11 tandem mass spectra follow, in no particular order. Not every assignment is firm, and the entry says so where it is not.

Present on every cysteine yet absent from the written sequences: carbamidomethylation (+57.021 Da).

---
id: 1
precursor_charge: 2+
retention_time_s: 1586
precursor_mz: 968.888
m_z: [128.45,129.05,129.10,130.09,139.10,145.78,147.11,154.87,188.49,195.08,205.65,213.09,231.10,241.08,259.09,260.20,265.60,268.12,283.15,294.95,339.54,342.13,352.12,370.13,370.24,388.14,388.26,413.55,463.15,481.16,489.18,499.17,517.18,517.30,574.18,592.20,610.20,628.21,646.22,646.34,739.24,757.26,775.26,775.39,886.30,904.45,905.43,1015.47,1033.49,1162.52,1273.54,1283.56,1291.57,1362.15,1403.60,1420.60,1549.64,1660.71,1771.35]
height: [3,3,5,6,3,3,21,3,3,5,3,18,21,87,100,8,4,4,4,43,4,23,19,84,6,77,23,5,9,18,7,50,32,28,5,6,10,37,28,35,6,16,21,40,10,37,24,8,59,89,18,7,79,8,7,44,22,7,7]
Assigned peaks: y1+ +K = 147.11; y2+ +I = 260.20; y3+ +Q = 388.26; y4+ +E = 517.30; y5+ +E = 646.34; y6+ +E = 775.39; y9+ +EEE = 1162.52; y10+ +E = 1291.57; y11+ +E = 1420.60; y12+ +E = 1549.64; b2+ +EE = 259.09; b3+ +E = 388.14; b4+ +E = 517.18; b5+ +E = 646.22; b6+ +E = 775.26; y1-H2O+ = 129.10; y1-NH3+ = 130.09; y3-H2O+ = 370.24; y8-H2O+ = 1015.47; y10-H2O+ = 1273.54; b2-H2O+ = 241.08; b3-H2O+ = 370.13; b4-H2O+ = 499.17; b5-H2O+ = 628.21; b6-H2O+ = 757.26; b7-H2O+ = 886.30; a2+ = 231.10; a4+ = 489.18
Proposed peptide: EEEEEEEEEEEEQIK, 99%
Observed mass: 1935.761 Da
Order not shown by the fragments: none

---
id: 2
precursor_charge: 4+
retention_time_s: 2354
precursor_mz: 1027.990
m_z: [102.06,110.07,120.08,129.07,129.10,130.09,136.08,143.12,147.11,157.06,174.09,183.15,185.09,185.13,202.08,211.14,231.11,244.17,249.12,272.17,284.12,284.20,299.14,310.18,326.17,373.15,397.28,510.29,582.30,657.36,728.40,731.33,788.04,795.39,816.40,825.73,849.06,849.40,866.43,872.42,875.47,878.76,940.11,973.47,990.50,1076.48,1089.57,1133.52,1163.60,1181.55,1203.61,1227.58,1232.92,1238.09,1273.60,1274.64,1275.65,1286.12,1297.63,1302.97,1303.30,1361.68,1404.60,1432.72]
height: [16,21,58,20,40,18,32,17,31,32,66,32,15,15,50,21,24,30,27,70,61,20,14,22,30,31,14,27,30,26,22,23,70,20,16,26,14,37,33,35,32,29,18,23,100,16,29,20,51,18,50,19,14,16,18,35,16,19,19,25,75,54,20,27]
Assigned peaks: y1+ +K = 147.11; y2+ +Y = 310.18; y4+ +SL = 510.29; y5+ +F = 657.36; y6+ +A = 728.40; y7+ +F = 875.47; y8+ +D = 990.50; y9+ +V = 1089.57; y10+ +N = 1203.61; y11+ +A = 1274.64; y12+ +S = 1361.68; y13+ +A = 1432.72; y35+++ = 1303.30; b2+ +NS = 202.08; b3+ +P = 299.14; y1-H2O+ = 129.10; y1-NH3+ = 130.09; y8-NH3+ = 973.47; a2+ = 174.09; internal PL-CO = 183.15; internal SP = 185.09; internal LA = 185.13; internal PL = 211.14; internal LGL = 284.20; internal PLD = 326.17; imm E = 102.06; imm H = 110.07; imm F = 120.08; imm Y = 136.08
Proposed peptide: NSPLDEENLTQEN[Deamidated]QDRGTHVDLGLASANVDFAFSLYK, 25% / NSPLDEEN[Deamidated]LTQENQDRGTHVDLGLASANVDFAFSLYK, 25% / NSPLDEENLTQ[Deamidated]ENQDRGTHVDLGLASANVDFAFSLYK, 15% / NSPLDEENLTQENQ[Deamidated]DRGTHVDLGLASANVDFAFSLYK, 15%
The doubt is over which residue is modified.
Observed mass: 4107.931 Da

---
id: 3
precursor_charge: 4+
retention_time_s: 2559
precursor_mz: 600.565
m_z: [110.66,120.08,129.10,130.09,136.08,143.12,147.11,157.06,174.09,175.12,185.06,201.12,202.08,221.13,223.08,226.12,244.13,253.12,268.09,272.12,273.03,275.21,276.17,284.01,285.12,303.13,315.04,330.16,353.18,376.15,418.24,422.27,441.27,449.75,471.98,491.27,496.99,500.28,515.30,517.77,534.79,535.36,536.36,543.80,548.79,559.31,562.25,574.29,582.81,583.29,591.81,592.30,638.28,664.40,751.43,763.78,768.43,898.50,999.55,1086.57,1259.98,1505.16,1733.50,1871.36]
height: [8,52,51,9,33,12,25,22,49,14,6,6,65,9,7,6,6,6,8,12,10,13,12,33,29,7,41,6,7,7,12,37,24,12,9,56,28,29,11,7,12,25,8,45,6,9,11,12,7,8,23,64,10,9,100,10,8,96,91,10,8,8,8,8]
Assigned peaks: y1+ +K = 147.11; y2+ +K = 275.21; y3+ +F = 422.27; y4+ +I = 535.36; y5+ +E = 664.40; y6+ +S = 751.43; y7+ +F = 898.50; y7++ = 449.75; y8+ +T = 999.55; y8++ = 500.28; y9+ +S = 1086.57; y9++ = 543.80; y1-H2O+ = 129.10; y1-NH3+ = 130.09; y8-H2O++ = 491.27; y9-H2O++ = 534.79; y10-H2O++ = 592.30; b5-H2O++ = 276.17; internal KN[Deamidated] = 244.13; internal SEI = 330.16; imm F = 120.08
Proposed peptide: DRIIALDGDTKN[Deamidated]STFSEIFKK, 85%
Observed mass: 2398.231 Da
Order not shown by the fragments: D1-N12

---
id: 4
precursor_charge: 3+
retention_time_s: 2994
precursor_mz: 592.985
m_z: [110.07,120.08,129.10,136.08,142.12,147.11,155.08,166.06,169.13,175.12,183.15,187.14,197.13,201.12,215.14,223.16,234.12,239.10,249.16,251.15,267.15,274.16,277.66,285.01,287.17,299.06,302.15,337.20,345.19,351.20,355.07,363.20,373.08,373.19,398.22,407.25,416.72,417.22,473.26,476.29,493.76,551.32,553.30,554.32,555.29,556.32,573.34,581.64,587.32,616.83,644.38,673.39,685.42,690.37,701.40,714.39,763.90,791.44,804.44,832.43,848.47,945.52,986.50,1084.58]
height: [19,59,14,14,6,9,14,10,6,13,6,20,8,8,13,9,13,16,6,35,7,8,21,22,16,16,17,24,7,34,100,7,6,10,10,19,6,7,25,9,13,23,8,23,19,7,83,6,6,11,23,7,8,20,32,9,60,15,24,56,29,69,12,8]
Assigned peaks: y1+ +R = 175.12; y3+ +TS = 363.20; y4+ +L = 476.29; y5+ +P = 573.34; y5++ = 287.17; y6+ +A = 644.38; y7+ +F = 791.44; y8+ +G = 848.47; y9+ +P = 945.52; y9++ = 473.26; b3+ +RLH = 407.25; b4+ +F = 554.32; b4++ = 277.66; b5+ +F = 701.40; b5++ = 351.20; b6+ +M = 832.43; b6++ = 416.72; b8+ +PG = 986.50; b8++ = 493.76; y3-H2O+ = 345.19; y5-NH3+ = 556.32; a5+ = 673.39; a6+ = 804.44; internal PG = 155.08; internal LT-CO = 187.14; internal LT-H2O = 197.13; internal LT = 215.14; internal LH-CO = 223.16; internal LH = 251.15; internal PGF = 302.15; internal PGFA = 373.19; internal LHF = 398.22; imm H = 110.07; imm F = 120.08
Proposed peptide: RLHFFMPGFAPLTSR, 99%
Observed mass: 1775.933 Da
Order not shown by the fragments: R1-H3, T13-S14

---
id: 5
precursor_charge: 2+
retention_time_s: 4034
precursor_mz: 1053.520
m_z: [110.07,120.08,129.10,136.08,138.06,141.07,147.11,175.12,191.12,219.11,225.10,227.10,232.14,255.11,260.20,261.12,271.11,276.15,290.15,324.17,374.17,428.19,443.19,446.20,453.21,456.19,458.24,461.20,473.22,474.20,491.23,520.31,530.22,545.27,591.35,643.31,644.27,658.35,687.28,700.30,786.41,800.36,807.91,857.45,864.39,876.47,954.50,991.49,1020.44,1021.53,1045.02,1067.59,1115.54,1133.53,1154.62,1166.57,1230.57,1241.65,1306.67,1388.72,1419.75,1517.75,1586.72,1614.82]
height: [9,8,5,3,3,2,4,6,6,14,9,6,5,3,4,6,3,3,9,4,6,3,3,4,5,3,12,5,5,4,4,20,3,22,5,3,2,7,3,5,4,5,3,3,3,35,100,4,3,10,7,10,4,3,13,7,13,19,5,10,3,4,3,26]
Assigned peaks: y1+ +R = 175.12; y2+ +G = 232.14; y4+ +PE = 458.24; y5+ +S = 545.27; y6+ +I = 658.35; y7+ +Q = 786.41; y8+ +A = 857.45; y9+ +P = 954.50; y10+ +I = 1067.59; y11+ +S = 1154.62; y12+ +S = 1241.65; y13+ +F = 1388.72; y14+ +E = 1517.75; y15+ +P = 1614.82; y15++ = 807.91; b2+ +AF = 219.11; b3+ +A = 290.15; b5+ +SN = 491.23; b8+ +PEF = 864.39; b5-H2O+ = 473.22; b5-NH3+ = 474.20; b7-NH3+ = 700.30; b10-H2O+ = 1020.44; b11-H2O+ = 1133.53; a2+ = 191.12; internal PE = 227.10; internal PEF = 374.17; internal PEFS = 461.20; imm F = 120.08
Proposed peptide: AFASNPEFSSIPAQISPEGR via the M+1 peak, 90%
Observed mass: 2105.025 Da (M+1 peak)
Order not shown by the fragments: A1-F2, S4-N5, P17-E18

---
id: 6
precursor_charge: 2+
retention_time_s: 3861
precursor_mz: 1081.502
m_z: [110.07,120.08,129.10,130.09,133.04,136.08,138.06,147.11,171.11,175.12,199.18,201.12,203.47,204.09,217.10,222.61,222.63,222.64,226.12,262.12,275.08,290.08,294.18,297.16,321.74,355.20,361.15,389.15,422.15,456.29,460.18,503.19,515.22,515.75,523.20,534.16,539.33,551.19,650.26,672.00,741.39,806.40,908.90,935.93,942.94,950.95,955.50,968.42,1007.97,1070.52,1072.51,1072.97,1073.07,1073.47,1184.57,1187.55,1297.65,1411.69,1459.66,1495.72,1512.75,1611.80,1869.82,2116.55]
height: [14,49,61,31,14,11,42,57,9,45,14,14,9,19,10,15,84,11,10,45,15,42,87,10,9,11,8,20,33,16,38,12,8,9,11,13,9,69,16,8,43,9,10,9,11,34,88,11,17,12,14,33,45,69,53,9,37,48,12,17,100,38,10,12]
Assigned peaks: y1+ +K = 147.11; y2+ +F = 294.18; y7+ = 955.50; y8+ +D = 1070.52; y9+ +N = 1184.57; y10+ +L = 1297.65; y11+ +N = 1411.69; y12+ +T = 1512.75; y13+ +V = 1611.80; y15++ +CE = 950.95; y16++ +N = 1007.97; b2+ +FN = 262.12; b3+ +C = 422.15; b4+ +E = 551.19; b5+ +V = 650.26; y1-H2O+ = 129.10; y1-NH3+ = 130.09; y12-NH3+ = 1495.72; b4-NH3+ = 534.16; a4+ = 523.20; parent-H2O++ = 1072.51; internal VT = 201.12; internal NC = 275.08; internal CE = 290.08; internal CEV = 389.15; internal NCEV = 503.19; imm F = 120.08; imm C(cam) = 133.04; imm Y = 136.08
Proposed peptide: FNCEVTNLNDYRENVFK, 99%
Observed mass: 2160.989 Da
Order not shown by the fragments: Y11-V15

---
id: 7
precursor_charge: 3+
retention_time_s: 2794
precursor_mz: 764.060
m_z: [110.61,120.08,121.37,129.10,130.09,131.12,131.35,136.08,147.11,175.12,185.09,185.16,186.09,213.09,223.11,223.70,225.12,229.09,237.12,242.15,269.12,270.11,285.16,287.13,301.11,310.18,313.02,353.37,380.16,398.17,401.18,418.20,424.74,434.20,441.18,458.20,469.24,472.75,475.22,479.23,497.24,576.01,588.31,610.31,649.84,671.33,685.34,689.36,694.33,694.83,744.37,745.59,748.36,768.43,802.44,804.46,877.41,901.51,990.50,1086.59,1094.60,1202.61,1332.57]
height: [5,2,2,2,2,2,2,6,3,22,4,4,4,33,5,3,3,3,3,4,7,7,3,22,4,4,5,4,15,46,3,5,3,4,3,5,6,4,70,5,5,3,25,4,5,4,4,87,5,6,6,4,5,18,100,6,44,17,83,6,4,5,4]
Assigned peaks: y1+ +R = 175.12; y3+ +NE = 418.20; y4+ +G = 475.22; y5+ +I = 588.31; y6+ +T = 689.36; y7+ +I = 802.44; y8+ +V = 901.51; y10+ +GQ = 1086.59; y12++ +PD = 649.84; y2-NH3+ = 287.13; y3-NH3+ = 401.18; y4-NH3+ = 458.20; b2-H2O+ = 225.12; internal PD-CO = 185.09; internal GQ = 186.09; internal PD = 213.09; internal PDG = 270.11; internal GQV = 285.16; internal DGQ = 301.11; internal PDGQ = 398.17; internal PDGQV = 497.24; imm Y = 136.08
Proposed peptide: [Acetyl]-SLEKSYELPDGQVITIGNER, 90%
Observed mass: 2289.158 Da
Order not shown by the fragments: S1-L8, P9-D10, G11-Q12, N18-E19

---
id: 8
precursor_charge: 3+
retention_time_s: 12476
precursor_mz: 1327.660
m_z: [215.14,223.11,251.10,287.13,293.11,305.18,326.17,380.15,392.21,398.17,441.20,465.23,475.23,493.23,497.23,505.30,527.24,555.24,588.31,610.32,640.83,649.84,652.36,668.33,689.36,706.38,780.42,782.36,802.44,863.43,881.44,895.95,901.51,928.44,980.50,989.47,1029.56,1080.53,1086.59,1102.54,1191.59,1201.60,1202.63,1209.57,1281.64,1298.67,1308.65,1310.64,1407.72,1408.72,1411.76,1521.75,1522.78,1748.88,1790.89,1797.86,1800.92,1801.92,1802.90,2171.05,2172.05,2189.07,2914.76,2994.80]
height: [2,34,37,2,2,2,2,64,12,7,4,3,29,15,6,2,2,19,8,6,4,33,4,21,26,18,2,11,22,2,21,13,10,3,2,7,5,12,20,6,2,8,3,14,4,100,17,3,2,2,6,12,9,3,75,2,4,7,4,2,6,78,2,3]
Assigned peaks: y4+ = 475.23; y5+ +I = 588.31; y6+ +T = 689.36; y7+ +I = 802.44; y8+ +V = 901.51; y9+ +Q = 1029.56; y10+ +G = 1086.59; y12+ +PD = 1298.67; y12++ = 649.84; y13+ +L = 1411.76; y13++ = 706.38; y16+ +SYE = 1790.89; y16++ = 895.95; y2-NH3+ = 287.13; y12-NH3+ = 1281.64; y12-H2O++ = 640.83; y14-H2O+ = 1522.78; internal IT = 215.14; internal SY-CO = 223.11; internal SY = 251.10; internal YE = 293.11; internal LPD = 326.17; internal SYE = 380.15; internal PDGQ = 398.17; internal SYEL = 493.23; internal PDGQV = 497.23; internal PDGQVI = 610.32
Proposed peptide: VALDFEQEM[Oxidation]VRAAASSSPERSYELPDGQVITIGNER, 90%
Observed mass: 3979.958 Da
Order not shown by the fragments: V1-R20, S21-E23, P25-D26, G33-R36

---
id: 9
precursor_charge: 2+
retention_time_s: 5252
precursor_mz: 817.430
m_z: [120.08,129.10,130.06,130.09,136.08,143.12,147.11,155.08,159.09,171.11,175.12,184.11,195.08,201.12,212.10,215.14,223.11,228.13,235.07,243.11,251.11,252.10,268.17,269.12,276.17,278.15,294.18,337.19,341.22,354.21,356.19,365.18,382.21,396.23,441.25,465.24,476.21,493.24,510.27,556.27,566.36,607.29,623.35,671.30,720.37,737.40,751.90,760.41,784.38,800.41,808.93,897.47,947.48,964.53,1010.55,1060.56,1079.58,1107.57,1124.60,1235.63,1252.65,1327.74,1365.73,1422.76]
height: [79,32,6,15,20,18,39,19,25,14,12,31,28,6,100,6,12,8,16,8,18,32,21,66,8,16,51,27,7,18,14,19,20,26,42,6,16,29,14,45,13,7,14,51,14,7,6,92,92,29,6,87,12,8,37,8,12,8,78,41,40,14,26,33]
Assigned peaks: y1+ +K = 147.11; y2+ +F = 294.18; y3+ +F = 441.25; y4+ +D = 556.27; y5+ +D = 671.30; y6+ +L = 784.38; y7+ +L = 897.47; y8+ +L = 1010.55; y9+ +N = 1124.60; y10+ +Q = 1252.65; y11+ +L = 1365.73; y1-H2O+ = 129.10; y1-NH3+ = 130.09; y2-H2O+ = 276.17; y9-NH3+ = 1107.57; y10-NH3+ = 1235.63; b9-H2O+ = 1060.56; internal NL = 228.13; internal QN = 243.11; internal NLL = 341.22; internal LQN = 356.19; imm F = 120.08
Proposed peptide: [Acetyl]-PELQNLLLDDFFK, 99%
Observed mass: 1632.845 Da
Order not shown by the fragments: P1-E2

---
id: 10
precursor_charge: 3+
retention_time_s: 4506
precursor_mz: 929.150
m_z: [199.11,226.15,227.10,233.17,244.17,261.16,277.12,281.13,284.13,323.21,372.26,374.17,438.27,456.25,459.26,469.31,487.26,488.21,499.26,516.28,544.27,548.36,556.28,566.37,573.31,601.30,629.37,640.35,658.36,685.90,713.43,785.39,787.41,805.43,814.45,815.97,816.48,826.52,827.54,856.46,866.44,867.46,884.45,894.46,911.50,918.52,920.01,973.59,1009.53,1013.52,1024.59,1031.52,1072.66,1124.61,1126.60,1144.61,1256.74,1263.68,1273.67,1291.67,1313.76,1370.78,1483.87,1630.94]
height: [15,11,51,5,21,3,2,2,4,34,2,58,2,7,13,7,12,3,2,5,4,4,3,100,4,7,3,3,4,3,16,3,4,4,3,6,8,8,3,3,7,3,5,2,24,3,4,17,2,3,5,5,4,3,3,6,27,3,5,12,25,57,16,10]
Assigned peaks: y2+ +PK = 244.17; y3+ +K = 372.26; y4+ +P = 469.31; y5+ +P = 566.37; y6+ +F = 713.43; y7+ +L = 826.52; y8+ +F = 973.59; y9+ +V = 1072.66; y11+ +PS = 1256.74; y12+ +G = 1313.76; y13+ +G = 1370.78; y13++ = 685.90; y14+ +L = 1483.87; y21++ = 1124.61; b2+ +[Acetyl]-HT = 281.13; y2-H2O+ = 226.15; internal PE-CO = 199.11; internal PE = 227.10; internal FL-CO = 233.17; internal FL = 261.16; internal PPK = 323.21
Proposed peptide: [Acetyl]-HTCPPCPAPELLGGPSVFLFPPKPK, 90%
Observed mass: 2784.428 Da
Order not shown by the fragments: H1-T2, C3-P4, P5-L11, P15-S16, P24-K25

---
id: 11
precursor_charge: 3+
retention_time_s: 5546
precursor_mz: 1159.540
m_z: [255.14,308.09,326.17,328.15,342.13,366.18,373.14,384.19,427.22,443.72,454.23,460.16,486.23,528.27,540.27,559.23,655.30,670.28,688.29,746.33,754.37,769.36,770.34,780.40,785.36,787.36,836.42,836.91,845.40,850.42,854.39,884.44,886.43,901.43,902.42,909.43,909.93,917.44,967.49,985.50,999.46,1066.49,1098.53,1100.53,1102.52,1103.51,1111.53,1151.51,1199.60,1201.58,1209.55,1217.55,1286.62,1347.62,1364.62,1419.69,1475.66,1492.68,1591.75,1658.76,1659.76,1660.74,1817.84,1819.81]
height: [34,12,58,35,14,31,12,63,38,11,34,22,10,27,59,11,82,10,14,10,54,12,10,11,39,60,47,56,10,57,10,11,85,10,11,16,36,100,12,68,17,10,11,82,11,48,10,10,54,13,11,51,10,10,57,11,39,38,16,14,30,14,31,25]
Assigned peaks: y2+ +VH = 255.14; y3+ +E = 384.19; y5+ +GV = 540.27; y6+ +D = 655.30; y7+ +V = 754.37; y8+ +Y = 917.44; y9+ +W = 1103.51; y10+ +N = 1217.55; y11+ +F = 1364.62; y12+ +Q = 1492.68; y13+ +V = 1591.75; y15+ +PE = 1817.84; y15++ = 909.43; b3+ +TPE = 328.15; b4+ +V = 427.22; b5+ +T = 528.27; b6+ +C = 688.29; b7+ +V = 787.36; b8+ +V = 886.43; b9+ +V = 985.50; b10+ +D = 1100.53; b11+ +V = 1199.60; b12+ +S = 1286.62; b15+ +QED = 1658.76; y3-H2O+ = 366.18; y12-NH3+ = 1475.66; b6-H2O+ = 670.28; b7-H2O+ = 769.36; b9-H2O+ = 967.49; internal PEV = 326.17; internal EDP = 342.13; internal PEVQ = 454.23; y15++ isotope = 909.93; b15+ isotope = 1659.76
Proposed peptide: TPEVTCVVVDVSQEDPEVQFNWYVDGVEVH via the M+1 peak, 90%
Observed mass: 3475.598 Da (M+1 peak)
Order not shown by the fragments: T1-E3, Q13-D15, P16-E17, G26-V27, V29-H30

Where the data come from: This sample is of Homo sapiens origin. Peptides were fragmented with HCD.